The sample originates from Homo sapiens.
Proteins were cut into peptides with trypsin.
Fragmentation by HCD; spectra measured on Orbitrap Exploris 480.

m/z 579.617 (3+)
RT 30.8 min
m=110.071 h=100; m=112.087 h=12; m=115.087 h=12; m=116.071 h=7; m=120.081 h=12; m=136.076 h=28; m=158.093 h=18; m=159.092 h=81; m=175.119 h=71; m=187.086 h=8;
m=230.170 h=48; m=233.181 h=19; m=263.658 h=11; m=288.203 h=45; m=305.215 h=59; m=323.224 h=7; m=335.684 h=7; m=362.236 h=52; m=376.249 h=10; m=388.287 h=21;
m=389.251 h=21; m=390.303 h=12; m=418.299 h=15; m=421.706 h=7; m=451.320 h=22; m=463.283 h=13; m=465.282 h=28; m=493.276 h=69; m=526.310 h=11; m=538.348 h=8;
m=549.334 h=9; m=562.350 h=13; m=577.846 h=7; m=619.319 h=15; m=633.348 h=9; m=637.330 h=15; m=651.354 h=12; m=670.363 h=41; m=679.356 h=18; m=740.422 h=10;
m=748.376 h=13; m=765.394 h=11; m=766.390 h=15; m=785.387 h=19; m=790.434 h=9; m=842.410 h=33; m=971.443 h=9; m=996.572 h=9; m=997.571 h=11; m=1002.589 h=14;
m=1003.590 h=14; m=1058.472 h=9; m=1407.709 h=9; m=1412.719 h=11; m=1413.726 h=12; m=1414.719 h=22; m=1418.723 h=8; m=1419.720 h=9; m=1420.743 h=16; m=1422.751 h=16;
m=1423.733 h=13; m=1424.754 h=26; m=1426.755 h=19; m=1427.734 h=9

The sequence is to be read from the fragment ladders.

The precursor m/z of 579.617 at charge 3+ translates to a neutral mass of 1735.829 Da.

y series, read from the C-terminus, beginning at water plus a proton (19.018):
y1 175.119: +156.101 = R
y2 288.203: +113.084 = L/I
y3 389.251: +101.048 = T
y4 526.310: +137.059 = H
y6 670.363: +144.053 = a gap consistent with G + S
y7 785.387: +115.024 = maybe D
y8 842.410: +57.023 = G
Last y ion to whole peptide (MH+): 894.43 = a stretch of undetermined residues

We read the b series from the N-terminus, starting from a proton (1.007):
b1 362.236: +361.229 = G with the terminal +304.21
b2 493.276: +131.040 = M
b3 679.356: +186.080 = W
b4 766.390: +87.034 = S

Across the two ladders, b 766.390 to the complement of y 842.410: 129.04 = E

What the steps support is [TMTpro]-GMWSEG[115.024][144.053]HTLR; they leave the rest open. L = Leu or Ile.

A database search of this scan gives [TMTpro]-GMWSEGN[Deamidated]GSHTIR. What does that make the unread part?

- N[Deamidated]: calculated 115.027, observed 115.024
- GS: calculated 144.053, observed 144.053
Total: 1735.827 Da calculated, 1735.829 Da from the precursor.

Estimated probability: 99%
Fragment assignments:
  110.071 imm H
  159.092 imm W
  175.119 y_1
  493.276 b_2
  305.215 cleaved tag
  362.236 b_1
  288.203 y_2
  670.363 y_6
  842.410 y_8
  465.282 a_2
  389.251 y_3
  785.387 y_7
  158.093 y_1-17
  679.356 b_3
  766.390 b_4
  748.376 b_4-18
  651.354 a_3
  112.087 imm R-17
  526.310 y_4
  263.658 y_4^2+
  335.684 y_6^2+
  421.706 y_8^2+